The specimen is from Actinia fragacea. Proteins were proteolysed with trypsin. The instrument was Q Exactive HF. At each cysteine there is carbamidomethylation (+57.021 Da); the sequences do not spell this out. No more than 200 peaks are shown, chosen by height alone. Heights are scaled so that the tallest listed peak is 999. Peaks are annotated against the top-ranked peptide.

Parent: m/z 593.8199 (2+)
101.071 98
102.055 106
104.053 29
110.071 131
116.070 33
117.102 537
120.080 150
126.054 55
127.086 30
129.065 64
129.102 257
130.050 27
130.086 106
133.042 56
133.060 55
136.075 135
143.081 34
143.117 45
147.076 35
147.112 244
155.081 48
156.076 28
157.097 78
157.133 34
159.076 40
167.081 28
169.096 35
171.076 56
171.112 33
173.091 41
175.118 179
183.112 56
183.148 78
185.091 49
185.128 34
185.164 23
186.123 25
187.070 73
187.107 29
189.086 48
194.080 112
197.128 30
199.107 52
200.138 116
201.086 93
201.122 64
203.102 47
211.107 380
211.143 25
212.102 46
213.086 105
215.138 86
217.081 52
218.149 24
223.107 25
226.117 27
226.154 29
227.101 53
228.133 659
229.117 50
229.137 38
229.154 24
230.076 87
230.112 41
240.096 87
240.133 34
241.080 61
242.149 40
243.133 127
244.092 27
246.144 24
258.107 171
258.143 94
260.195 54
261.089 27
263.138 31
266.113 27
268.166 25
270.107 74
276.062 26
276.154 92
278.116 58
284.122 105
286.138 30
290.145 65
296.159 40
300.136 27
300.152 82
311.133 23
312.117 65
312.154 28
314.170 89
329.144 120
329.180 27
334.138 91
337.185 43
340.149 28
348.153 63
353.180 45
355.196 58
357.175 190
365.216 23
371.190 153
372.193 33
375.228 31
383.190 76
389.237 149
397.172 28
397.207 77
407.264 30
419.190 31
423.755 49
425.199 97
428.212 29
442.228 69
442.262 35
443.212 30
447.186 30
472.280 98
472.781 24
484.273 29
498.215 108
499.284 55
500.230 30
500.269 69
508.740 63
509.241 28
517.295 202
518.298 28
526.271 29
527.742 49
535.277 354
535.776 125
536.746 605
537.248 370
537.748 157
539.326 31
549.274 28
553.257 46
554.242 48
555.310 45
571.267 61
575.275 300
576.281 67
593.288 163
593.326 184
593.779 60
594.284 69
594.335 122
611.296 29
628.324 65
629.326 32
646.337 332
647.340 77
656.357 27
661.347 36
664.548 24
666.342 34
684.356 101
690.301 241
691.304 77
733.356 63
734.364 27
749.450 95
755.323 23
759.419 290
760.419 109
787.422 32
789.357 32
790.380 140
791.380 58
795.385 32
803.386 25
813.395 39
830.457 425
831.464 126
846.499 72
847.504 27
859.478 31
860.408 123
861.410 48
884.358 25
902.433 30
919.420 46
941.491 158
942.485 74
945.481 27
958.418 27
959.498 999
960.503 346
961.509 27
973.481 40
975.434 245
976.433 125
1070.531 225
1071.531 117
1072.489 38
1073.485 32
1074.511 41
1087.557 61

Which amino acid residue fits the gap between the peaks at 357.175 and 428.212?
Peak-to-peak difference 71.037; matches alanine (A), residue mass 71.037.

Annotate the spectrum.
147.112,y_1 +K
276.154,y_2 +E
389.237,y_3 +L
517.295,y_4 +Q
646.337,y_5 +E
759.419,y_6 +L
830.457,y_7 +A
959.498,y_8 +E
1087.557,y_9 +Q
228.133,b_2 +VQ
357.175,b_3 +E
428.212,b_4 +A
129.102,y_1-H2O
130.086,y_1-NH3
258.143,y_2-H2O
499.284,y_4-H2O
500.269,y_4-NH3
628.324,y_5-H2O
941.491,y_8-H2O
1070.531,y_9-NH3
535.277,y_9-H2O²⁺
211.107,b_2-NH3
340.149,b_3-NH3
200.138,a_2
329.180,a_3
157.133,int(AL-CO)
173.091,int(EA-CO)
185.128,int(AL)
201.086,int(EA)
215.138,int(LE-CO)
230.112,int(QE-CO)
240.096,int(QE-H2O)
242.149,int(QL)
243.133,int(LE)
258.107,int(QE)
296.159,int(EAL-H2O)
311.133,int(QEA-H2O)
314.170,int(EAL)
329.144,int(QEA)
353.180,int(LEQ-H2O)
371.190,int(LEQ)
442.228,int(QEAL)
443.212,int(EALE)
484.273,int(LEQL)
500.230,int(EQLE)
101.071,immonium Q
102.055,immonium E
229.137,b_2 iso1
372.193,int(LEQ) iso1
518.298,y_4 iso1
535.776,y_9-H2O²⁺ iso1
629.326,y_5-H2O iso1
647.340,y_5 iso1
760.419,y_6 iso1
831.464,y_7 iso1
960.503,y_8 iso1
961.509,y_8 iso2
1071.531,y_9-NH3 iso1

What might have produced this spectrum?
VQEALEQLEK
Reliability: firm, 99%